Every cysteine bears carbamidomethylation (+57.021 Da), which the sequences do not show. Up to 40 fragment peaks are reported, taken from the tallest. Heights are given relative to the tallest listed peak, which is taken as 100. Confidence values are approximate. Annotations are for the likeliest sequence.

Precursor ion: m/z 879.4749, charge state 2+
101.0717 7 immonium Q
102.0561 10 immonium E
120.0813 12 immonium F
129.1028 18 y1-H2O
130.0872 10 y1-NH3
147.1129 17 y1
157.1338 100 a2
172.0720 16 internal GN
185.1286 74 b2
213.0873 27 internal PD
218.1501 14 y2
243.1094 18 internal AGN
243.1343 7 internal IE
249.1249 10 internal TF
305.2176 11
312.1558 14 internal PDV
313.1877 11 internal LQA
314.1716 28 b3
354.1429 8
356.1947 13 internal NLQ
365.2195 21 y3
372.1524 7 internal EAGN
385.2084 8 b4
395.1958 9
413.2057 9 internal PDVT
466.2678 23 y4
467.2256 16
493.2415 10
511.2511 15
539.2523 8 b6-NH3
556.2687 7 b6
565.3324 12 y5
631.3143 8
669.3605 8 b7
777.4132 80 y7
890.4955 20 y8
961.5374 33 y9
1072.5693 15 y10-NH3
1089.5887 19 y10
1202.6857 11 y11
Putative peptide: AIEAGNLQALPDVTFAK 0.99
Modified residues: none | Chemical formula: C79H128N20O25 | Theoretical neutral mass: 1756.9359 Da | Protein: DUF4115 domain-containing protein (H16_A2365, Q0K961) | Order not fixed by the main ion series: A1-I2, G5-N6, P11-D12

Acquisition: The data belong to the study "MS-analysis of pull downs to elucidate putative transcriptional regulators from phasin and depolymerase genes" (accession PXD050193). Sample from Cupriavidus necator H16. The sample: strain: Re2058/pCB113 (derived from H16); material: promoter pull-down eluate from crude protein extract; medium: mineral salts medium with canola oil and urea; treatment: promoter DNA pull-down. Proteolytic enzyme: trypsin. Note that the instrument was Q Exactive HF. Fragment m/z values are singly charged equivalents where a charge could be assigned, and as recorded otherwise.